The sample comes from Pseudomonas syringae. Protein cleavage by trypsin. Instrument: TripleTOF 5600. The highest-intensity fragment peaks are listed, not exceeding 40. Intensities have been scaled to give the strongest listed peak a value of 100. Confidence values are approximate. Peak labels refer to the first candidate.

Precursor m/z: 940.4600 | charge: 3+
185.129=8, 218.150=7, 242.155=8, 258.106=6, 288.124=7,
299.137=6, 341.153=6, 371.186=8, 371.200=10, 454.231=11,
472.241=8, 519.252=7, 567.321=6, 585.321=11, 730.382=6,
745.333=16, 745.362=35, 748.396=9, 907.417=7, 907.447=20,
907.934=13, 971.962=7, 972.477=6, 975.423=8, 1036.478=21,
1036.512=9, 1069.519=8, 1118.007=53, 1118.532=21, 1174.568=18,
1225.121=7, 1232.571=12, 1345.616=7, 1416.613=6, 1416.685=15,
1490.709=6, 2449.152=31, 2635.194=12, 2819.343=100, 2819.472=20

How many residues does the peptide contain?
25 amino acid residues.

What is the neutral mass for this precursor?
In daltons, 2818.358, from (m/z − 1.00728) × 3.

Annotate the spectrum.
218.15  y2 +AK
519.25  y4 +WD
745.36  y6 +PE
975.42  y8 +DD
1345.62  y11 +IEK
1416.69  y12 +A
907.45  y16^2
971.96  y17^2 +E
1036.48  y18^2 +E
1118.01  y19^2 +Y
1174.57  y20^2 +L
2449.15  y21 +T
2635.19  y23 +GE
185.13  b2 +LA
242.16  b3 +G
371.19  b4 +E
472.24  b5 +T
585.32  b6 +L
748.40  b7 +Y
454.23  b5-H2O
567.32  b6-H2O
730.38  b7-H2O
2819.34  parent
299.14  int PNS

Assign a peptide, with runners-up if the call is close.
- LAGETLYEEPNSVAIEKDDPEWDAK [99%]

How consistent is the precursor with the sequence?
The expected m/z is 940.4468, making the error +14.1 ppm.